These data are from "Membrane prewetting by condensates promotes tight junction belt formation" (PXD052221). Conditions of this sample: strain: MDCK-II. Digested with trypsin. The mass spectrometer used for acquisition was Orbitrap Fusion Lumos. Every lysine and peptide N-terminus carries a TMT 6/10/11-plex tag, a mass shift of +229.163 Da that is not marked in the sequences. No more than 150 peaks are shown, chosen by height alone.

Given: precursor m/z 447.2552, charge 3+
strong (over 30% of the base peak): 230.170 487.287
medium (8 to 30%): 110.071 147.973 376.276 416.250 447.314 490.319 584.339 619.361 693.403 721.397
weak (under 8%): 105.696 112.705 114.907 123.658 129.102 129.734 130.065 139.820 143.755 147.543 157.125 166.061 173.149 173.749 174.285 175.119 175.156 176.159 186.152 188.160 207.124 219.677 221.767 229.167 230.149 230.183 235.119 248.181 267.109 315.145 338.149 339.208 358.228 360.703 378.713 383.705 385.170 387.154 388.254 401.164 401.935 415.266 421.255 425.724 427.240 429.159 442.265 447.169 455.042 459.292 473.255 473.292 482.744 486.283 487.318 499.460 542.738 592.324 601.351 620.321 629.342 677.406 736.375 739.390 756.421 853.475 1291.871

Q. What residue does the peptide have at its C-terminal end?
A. Lysine [K].

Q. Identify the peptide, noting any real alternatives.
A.
1. WAPHENK (0.99)

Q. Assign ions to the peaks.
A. b2 at 487.287; intact tag at 230.170; y3 at 619.361; y2 at 490.319; b1 at 416.250; imm(H) at 110.071; y1 at 376.276; a4 at 693.403; b4 at 721.397; b3 at 584.339; a2 at 459.292; internal PH at 235.119; y3-H2O at 601.351; y4(2+) at 378.713; a1 at 388.254; y4 at 756.421; y2-NH3 at 473.292; y5(2+) at 427.240; b5(2+) at 425.724; internal PH-CO at 207.124; y5 at 853.475; b6(2+) at 482.744; y4-NH3 at 739.390; internal HE at 267.109

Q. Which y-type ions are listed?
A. y1, y2, y3, y4 and y5.

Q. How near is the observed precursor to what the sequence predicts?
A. Referenced to the computed m/z of 447.2556, the error is -0.9 ppm.

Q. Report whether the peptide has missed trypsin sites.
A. Missed sites: 0.